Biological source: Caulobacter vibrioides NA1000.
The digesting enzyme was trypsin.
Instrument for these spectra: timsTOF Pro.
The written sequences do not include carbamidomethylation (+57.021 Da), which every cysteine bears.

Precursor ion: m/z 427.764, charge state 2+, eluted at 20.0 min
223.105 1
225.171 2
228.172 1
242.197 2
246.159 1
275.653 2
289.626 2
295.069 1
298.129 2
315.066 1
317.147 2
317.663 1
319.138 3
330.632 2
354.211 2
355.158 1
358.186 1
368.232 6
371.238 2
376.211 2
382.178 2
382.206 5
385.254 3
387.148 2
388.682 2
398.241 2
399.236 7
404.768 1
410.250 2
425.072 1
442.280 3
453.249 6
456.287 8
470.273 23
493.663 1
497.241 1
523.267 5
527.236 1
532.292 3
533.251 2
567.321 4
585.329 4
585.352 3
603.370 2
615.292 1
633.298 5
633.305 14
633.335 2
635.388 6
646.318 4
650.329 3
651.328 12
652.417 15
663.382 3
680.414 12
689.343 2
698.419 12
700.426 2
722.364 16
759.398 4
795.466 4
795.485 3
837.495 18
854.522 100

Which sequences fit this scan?
RLEAPIR (99%)

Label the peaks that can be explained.
242.197  a2
275.653  b5-NH3++
368.232  y3-NH3
371.238  a3
382.206  b3-NH3
385.254  y3
399.236  b3
453.249  b4-NH3
456.287  y4
470.273  b4
567.321  b5
585.329  y5
652.417  a6
663.382  b6-NH3
680.414  b6
698.419  y6
854.522  p

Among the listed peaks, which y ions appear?
y3, y4, y5 and y6.